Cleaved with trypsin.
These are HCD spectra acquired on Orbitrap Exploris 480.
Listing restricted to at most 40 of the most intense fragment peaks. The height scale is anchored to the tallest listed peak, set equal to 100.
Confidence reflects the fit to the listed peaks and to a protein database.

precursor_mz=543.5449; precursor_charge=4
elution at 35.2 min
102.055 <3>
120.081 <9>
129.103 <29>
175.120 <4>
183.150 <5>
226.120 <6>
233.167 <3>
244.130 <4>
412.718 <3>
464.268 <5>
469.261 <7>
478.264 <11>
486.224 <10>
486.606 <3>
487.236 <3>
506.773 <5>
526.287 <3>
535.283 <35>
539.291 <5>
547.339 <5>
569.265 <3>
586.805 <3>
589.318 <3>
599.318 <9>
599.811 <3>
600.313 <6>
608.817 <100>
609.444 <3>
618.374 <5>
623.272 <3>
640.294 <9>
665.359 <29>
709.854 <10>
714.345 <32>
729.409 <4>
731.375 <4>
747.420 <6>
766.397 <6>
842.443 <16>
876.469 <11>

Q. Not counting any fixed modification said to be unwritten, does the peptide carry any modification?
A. None to report.

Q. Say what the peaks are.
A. 175.12: y1, 506.77: y8 2+, 535.28: y9 2+, 608.82: y10 2+, 665.36: y11 2+, 729.41: y12 2+, 486.61: y12 3+, 599.32: b5, 714.35: b6, 842.44: b7, 478.26: b8 2+, 589.32: y4-NH3, 599.81: y10-H2O 2+, 412.72: b7-H2O 2+, 469.26: b8-H2O 2+, 244.13: DK internal, 120.08: imm F

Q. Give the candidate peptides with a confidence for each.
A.
  DRVDLDKIFGTGTFFQRR, probability 90%

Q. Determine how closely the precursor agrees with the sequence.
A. Compared with the calculated m/z (543.5394), the error amounts to +10.2 ppm.

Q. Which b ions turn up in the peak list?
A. b5, b6, b7 and b8.

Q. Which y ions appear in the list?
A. y1, y8, y9, y10, y11 and y12.

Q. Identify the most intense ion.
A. The peak at m/z 608.817 comes from y10 2+, that is, the last 10 residues (FGTGTFFQRR), charge 2+.